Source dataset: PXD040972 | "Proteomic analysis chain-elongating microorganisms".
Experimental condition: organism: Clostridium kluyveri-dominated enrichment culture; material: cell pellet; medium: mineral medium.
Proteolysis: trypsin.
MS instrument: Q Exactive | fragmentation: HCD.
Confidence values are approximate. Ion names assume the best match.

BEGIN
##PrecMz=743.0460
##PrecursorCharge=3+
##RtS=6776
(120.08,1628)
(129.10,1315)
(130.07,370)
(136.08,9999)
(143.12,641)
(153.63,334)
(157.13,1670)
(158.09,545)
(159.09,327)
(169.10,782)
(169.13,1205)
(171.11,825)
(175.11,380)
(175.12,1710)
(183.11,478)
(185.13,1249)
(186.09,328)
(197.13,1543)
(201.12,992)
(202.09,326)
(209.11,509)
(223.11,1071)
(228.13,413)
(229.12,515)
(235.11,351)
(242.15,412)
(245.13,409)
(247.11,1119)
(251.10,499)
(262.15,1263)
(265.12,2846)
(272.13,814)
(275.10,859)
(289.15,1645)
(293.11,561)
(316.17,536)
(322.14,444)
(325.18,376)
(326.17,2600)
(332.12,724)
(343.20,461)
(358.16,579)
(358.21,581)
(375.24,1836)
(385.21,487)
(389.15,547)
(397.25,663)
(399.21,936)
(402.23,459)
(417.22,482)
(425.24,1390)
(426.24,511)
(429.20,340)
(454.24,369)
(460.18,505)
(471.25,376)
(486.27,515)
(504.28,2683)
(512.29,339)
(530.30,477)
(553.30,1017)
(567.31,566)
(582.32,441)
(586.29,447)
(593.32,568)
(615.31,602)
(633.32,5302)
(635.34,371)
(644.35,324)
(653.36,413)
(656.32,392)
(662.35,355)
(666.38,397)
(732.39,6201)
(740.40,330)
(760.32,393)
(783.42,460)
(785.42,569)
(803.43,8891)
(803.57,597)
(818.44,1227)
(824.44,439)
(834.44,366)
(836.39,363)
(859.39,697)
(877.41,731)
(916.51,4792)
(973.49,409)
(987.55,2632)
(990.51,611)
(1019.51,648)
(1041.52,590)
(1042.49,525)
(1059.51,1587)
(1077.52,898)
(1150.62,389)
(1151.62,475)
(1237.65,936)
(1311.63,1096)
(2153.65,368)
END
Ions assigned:
136.08	imm. Y
143.12	int. AV-CO
157.13	int. AI-CO
158.09	y1-NH3
171.11	int. AV
175.12	y1
183.11	int. LS-H2O
185.13	int. AI
186.09	int. GGA
201.12	int. LS
223.11	int. SY-CO
229.12	int. VE
235.11	int. YA
245.13	y2-NH3
251.10	int. SY
262.15	y2
265.12	a2
275.10	b2-H2O
293.11	b2
322.14	a3
332.12	b3-H2O
343.20	int. KDV
358.16	int. VEE
358.21	y3-NH3
375.24	y3
389.15	b4-H2O
460.18	b5-H2O
486.27	y4-H2O
504.28	y4
615.31	y5-H2O
633.32	y5
656.32	b13²⁺
732.39	y6
760.32	b8-H2O
785.42	y7-H2O
803.43	y7
859.39	b9-H2O
877.41	b9
916.51	y8
987.55	y9
1059.51	b11-H2O
1077.52	b11
1150.62	y10
1151.62	y10 isotope
1237.65	y11
1311.63	b13
Ranking: {"EYGGAGKDVLSYAIAVEELSR": "99%"}
PTMs: none
Molecular formula: C98H155N25O34
Theoretical neutral mass: 2226.1168 Da
Precursor error: -0.3 ppm
Backbone bonds with an ion: 13 of 20
Neutral mass: 2226.116 Da
Residues whose order the peaks leave open: E1-Y2, G3-V9